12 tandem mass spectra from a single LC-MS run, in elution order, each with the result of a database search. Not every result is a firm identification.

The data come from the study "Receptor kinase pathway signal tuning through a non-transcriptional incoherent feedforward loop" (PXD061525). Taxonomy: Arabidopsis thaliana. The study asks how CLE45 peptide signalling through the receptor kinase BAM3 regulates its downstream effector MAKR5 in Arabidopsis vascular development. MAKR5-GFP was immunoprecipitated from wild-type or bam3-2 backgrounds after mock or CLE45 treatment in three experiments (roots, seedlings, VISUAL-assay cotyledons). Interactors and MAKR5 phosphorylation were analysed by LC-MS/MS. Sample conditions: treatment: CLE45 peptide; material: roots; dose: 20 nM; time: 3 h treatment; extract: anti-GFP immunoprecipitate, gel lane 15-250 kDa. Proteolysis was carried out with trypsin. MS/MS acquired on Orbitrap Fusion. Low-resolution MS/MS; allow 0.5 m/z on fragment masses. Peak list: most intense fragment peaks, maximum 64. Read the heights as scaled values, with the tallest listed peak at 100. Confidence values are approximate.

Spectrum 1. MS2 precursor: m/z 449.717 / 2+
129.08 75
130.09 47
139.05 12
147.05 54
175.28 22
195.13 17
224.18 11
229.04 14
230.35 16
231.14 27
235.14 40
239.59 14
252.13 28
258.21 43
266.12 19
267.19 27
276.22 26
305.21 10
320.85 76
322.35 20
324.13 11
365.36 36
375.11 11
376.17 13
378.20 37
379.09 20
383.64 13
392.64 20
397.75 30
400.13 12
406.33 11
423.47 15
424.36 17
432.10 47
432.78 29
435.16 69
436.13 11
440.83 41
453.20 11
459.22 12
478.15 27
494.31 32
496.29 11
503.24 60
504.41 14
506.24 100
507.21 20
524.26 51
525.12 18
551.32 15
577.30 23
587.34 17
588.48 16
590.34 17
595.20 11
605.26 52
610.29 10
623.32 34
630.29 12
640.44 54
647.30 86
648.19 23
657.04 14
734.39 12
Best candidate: no confident match

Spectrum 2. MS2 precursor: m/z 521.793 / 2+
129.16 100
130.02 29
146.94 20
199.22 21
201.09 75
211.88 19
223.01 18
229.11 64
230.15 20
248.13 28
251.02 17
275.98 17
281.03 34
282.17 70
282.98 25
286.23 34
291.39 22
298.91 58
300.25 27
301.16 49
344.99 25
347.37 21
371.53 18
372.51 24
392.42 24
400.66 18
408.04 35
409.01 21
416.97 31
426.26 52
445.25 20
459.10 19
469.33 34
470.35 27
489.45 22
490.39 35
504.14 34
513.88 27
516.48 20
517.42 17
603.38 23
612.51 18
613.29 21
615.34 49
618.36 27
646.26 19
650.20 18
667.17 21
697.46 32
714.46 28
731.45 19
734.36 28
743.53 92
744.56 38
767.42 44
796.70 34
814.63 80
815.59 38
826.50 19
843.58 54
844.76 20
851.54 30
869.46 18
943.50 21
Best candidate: DLAVTIDAPK, 0.20; else M[+15.9949]KFMLKTK, 0.15; else VDPQIEITK, 0.10
Identified fragments, taking the likeliest candidate:
129.16 100 y1-H2O
130.02 29 ?
146.94 20 y1
199.22 21 ?
201.09 75 a2
211.88 19 ?
223.01 18 ?
229.11 64 b2
230.15 20 ?
248.13 28 ?
251.02 17 ?
275.98 17 ?
281.03 34 ?
282.17 70 b3-H2O
282.98 25 ?
286.23 34 ?
291.39 22 ?
298.91 58 ?
300.25 27 b3
301.16 49 ?
344.99 25 ?
347.37 21 ?
371.53 18 ?
372.51 24 y7^2
392.42 24 ?
400.66 18 ?
408.04 35 y8^2
409.01 21 ?
416.97 31 ?
426.26 52 ?
445.25 20 ?
459.10 19 ?
469.33 34 ?
470.35 27 ?
489.45 22 ?
490.39 35 ?
504.14 34 ?
513.88 27 ?
516.48 20 ?
517.42 17 ?
603.38 23 ?
612.51 18 ?
613.29 21 b6
615.34 49 ?
618.36 27 ?
646.26 19 ?
650.20 18 ?
667.17 21 ?
697.46 32 ?
714.46 28 ?
731.45 19 ?
734.36 28 ?
743.53 92 y7
744.56 38 y7 iso1
767.42 44 ?
796.70 34 ?
814.63 80 y8
815.59 38 y8 iso1
826.50 19 ?
843.58 54 ?
844.76 20 ?
851.54 30 ?
869.46 18 ?
943.50 21 ?

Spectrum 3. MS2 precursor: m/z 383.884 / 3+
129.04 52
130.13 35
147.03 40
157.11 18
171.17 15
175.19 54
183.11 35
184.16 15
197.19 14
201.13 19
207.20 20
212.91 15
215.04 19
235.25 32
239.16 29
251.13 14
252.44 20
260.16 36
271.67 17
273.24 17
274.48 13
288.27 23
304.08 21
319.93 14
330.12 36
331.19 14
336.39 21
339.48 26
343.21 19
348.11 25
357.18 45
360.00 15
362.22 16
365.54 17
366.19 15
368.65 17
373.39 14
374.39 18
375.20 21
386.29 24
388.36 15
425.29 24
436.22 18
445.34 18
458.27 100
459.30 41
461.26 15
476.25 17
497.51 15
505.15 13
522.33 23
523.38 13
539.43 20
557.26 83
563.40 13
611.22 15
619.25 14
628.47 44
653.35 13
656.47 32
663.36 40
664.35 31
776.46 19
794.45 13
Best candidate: no confident match

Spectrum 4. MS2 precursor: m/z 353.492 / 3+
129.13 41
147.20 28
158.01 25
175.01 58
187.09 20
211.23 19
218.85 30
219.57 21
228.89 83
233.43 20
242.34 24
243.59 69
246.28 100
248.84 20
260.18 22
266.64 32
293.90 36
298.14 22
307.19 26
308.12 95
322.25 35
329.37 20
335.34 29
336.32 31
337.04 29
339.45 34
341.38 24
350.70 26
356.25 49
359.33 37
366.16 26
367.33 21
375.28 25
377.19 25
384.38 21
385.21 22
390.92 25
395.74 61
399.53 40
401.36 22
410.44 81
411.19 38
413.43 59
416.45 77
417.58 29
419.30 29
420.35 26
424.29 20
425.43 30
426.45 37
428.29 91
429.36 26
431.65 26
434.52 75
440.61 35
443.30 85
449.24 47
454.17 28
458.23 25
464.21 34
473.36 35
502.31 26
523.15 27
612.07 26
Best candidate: unidentified

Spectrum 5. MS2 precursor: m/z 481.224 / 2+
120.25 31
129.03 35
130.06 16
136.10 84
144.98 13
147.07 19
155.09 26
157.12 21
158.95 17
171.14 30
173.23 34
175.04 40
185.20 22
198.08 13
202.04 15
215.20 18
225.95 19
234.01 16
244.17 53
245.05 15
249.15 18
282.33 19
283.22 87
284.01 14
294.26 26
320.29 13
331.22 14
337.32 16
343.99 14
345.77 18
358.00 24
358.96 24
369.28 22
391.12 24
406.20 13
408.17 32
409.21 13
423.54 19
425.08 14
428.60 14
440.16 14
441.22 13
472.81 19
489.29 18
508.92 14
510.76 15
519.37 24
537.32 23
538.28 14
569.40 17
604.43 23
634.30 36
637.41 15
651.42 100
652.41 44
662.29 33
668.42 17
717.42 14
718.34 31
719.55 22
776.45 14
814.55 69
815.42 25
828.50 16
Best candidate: FYNENFK, 0.95
From protein: Putative ribosomal large subunit pseudouridine synthase SVR1, chloroplastic (SVR1, Q8L960)
Location: 150-156
Identified fragments:
120.25 31 ?
129.03 35 ?
130.06 16 ?
136.10 84 imm Y
144.98 13 ?
147.07 19 y1
155.09 26 ?
157.12 21 ?
158.95 17 ?
171.14 30 ?
173.23 34 ?
175.04 40 ?
185.20 22 ?
198.08 13 ?
202.04 15 ?
215.20 18 ?
225.95 19 ?
234.01 16 ?
244.17 53 ?
245.05 15 ?
249.15 18 ?
282.33 19 ?
283.22 87 a2
284.01 14 ?
294.26 26 y2
320.29 13 ?
331.22 14 ?
337.32 16 ?
343.99 14 ?
345.77 18 ?
358.00 24 ?
358.96 24 ?
369.28 22 ?
391.12 24 ?
406.20 13 ?
408.17 32 ?
409.21 13 ?
423.54 19 ?
425.08 14 ?
428.60 14 ?
440.16 14 ?
441.22 13 ?
472.81 19 ?
489.29 18 ?
508.92 14 ?
510.76 15 ?
519.37 24 y4-H2O
537.32 23 y4
538.28 14 ?
569.40 17 ?
604.43 23 ?
634.30 36 ?
637.41 15 ?
651.42 100 y5
652.41 44 y5 iso1
662.29 33 ?
668.42 17 b5
717.42 14 ?
718.34 31 ?
719.55 22 ?
776.45 14 ?
814.55 69 y6
815.42 25 ?
828.50 16 ?

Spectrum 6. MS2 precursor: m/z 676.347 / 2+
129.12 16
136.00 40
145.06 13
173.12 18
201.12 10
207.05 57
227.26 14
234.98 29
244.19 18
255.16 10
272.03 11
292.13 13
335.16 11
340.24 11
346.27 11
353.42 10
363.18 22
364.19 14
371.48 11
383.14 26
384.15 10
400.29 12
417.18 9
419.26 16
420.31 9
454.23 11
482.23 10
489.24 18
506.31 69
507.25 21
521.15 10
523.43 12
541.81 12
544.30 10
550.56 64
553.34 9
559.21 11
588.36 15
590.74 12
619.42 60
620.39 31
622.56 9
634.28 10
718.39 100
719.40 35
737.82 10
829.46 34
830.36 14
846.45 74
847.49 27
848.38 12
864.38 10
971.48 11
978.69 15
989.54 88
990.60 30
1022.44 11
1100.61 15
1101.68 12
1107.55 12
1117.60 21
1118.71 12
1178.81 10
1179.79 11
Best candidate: no reliable match

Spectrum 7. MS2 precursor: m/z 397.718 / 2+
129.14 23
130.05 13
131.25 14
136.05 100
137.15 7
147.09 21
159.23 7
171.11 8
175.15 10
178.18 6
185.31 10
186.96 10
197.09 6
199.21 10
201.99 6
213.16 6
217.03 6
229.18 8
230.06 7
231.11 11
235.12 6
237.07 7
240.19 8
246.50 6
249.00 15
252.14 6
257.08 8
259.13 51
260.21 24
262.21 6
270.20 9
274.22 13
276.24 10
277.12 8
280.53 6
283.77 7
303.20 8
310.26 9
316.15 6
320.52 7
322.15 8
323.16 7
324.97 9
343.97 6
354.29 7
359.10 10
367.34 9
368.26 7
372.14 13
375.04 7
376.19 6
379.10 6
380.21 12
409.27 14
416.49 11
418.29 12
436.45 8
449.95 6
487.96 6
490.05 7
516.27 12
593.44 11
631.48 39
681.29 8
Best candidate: no confident match

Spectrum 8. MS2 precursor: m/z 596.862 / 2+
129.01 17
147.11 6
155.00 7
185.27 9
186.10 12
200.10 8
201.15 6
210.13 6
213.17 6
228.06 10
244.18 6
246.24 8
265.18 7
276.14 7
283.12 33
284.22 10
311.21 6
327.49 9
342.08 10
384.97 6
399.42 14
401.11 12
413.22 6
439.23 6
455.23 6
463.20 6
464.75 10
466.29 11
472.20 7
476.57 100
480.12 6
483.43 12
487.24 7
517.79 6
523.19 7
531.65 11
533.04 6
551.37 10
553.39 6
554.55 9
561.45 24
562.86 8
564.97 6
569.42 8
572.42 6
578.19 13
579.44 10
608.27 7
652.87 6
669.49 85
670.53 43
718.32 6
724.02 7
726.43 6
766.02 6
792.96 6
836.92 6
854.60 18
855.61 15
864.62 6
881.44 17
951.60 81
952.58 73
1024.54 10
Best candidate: none found

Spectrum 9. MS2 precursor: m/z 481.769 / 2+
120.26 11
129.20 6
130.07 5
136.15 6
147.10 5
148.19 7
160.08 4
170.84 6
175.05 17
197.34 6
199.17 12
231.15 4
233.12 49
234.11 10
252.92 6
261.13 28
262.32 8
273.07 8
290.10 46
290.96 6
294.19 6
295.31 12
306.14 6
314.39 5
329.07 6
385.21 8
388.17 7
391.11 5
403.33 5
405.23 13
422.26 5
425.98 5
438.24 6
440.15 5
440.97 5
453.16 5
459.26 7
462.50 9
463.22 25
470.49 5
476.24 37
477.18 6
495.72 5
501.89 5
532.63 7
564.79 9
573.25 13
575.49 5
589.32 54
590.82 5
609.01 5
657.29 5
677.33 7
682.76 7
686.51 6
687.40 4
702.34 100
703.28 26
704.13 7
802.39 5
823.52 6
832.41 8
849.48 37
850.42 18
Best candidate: no confident match

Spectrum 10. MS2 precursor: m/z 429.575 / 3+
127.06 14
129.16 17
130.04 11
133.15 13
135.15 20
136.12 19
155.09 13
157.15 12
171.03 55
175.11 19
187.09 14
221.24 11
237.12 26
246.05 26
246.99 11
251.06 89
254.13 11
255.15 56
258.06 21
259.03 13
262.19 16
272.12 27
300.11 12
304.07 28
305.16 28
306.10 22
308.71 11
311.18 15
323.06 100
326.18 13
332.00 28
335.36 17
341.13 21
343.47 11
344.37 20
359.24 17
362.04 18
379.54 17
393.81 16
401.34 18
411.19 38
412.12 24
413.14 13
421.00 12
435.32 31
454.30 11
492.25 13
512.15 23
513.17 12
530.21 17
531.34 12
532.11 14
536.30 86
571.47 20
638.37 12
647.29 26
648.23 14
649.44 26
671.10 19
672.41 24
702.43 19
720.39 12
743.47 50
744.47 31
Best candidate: none found

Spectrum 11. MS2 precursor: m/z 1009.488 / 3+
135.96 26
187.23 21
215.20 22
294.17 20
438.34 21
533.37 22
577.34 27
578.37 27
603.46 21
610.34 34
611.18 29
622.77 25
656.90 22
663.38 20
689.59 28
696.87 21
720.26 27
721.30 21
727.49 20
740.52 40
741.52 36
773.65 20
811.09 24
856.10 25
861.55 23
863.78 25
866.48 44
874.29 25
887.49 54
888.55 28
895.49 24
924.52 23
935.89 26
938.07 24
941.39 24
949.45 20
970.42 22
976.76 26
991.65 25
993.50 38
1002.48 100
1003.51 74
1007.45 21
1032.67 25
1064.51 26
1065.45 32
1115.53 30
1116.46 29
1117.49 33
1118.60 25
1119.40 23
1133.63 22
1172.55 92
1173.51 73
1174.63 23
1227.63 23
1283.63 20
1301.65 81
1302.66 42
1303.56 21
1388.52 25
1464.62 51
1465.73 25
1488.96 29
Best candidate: QGHEVDAFGIGTNLVTC[+57.0215]YAQAALGC[+57.0215]VFK, 0.90
Identified fragments:
135.96 26 imm Y
187.23 21 ?
215.20 22 ?
294.17 20 y2
438.34 21 ?
533.37 22 ?
577.34 27 ?
578.37 27 ?
603.46 21 ?
610.34 34 y5
611.18 29 ?
622.77 25 ?
656.90 22 ?
663.38 20 ?
689.59 28 ?
696.87 21 ?
720.26 27 b14^2 or b7-NH3
721.30 21 ?
727.49 20 ?
740.52 40 ?
741.52 36 ?
773.65 20 ?
811.09 24 ?
856.10 25 ?
861.55 23 ?
863.78 25 ?
866.48 44 b8-H2O
874.29 25 ?
887.49 54 ?
888.55 28 ?
895.49 24 ?
924.52 23 ?
935.89 26 ?
938.07 24 ?
941.39 24 b9
949.45 20 ?
970.42 22 ?
976.76 26 ?
991.65 25 ?
993.50 38 y9
1002.48 100 ?
1003.51 74 ?
1007.45 21 ?
1032.67 25 ?
1064.51 26 y10
1065.45 32 ?
1115.53 30 ?
1116.46 29 ?
1117.49 33 b21^2
1118.60 25 ?
1119.40 23 ?
1133.63 22 ?
1172.55 92 ?
1173.51 73 ?
1174.63 23 ?
1227.63 23 y11
1283.63 20 ?
1301.65 81 ?
1302.66 42 ?
1303.56 21 ?
1388.52 25 ?
1464.62 51 ?
1465.73 25 ?
1488.96 29 y13

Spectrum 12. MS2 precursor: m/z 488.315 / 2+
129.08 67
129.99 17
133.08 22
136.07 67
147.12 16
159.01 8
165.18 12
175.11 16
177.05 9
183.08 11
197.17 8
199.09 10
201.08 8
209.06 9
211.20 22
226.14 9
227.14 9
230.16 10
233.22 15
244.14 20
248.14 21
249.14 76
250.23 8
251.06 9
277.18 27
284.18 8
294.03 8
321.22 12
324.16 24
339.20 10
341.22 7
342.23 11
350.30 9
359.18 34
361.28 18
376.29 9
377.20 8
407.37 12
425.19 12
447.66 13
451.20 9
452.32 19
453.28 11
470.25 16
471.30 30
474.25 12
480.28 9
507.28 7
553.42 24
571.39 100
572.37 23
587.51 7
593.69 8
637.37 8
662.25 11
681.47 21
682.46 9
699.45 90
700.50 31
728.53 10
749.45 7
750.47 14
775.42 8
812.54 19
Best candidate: YIKPLLTK, 0.99
Identified fragments:
129.08 67 y1-H2O
129.99 17 ?
133.08 22 ?
136.07 67 ?
147.12 16 y1
159.01 8 ?
165.18 12 ?
175.11 16 ?
177.05 9 ?
183.08 11 ?
197.17 8 ?
199.09 10 ?
201.08 8 ?
209.06 9 ?
211.20 22 ?
226.14 9 ?
227.14 9 ?
230.16 10 y2-H2O
233.22 15 ?
244.14 20 ?
248.14 21 y2
249.14 76 a2
250.23 8 ?
251.06 9 ?
277.18 27 b2
284.18 8 ?
294.03 8 ?
321.22 12 ?
324.16 24 ?
339.20 10 ?
341.22 7 y6-H2O^2
342.23 11 ?
350.30 9 y6^2
359.18 34 ?
361.28 18 y3
376.29 9 ?
377.20 8 ?
407.37 12 ?
425.19 12 ?
447.66 13 ?
451.20 9 ?
452.32 19 ?
453.28 11 ?
470.25 16 ?
471.30 30 ?
474.25 12 y4
480.28 9 ?
507.28 7 ?
553.42 24 y5-H2O
571.39 100 y5
572.37 23 y5 iso1
587.51 7 a5
593.69 8 ?
637.37 8 ?
662.25 11 ?
681.47 21 y6-H2O
682.46 9 ?
699.45 90 y6
700.50 31 y6 iso1
728.53 10 b6
749.45 7 ?
750.47 14 ?
775.42 8 ?
812.54 19 y7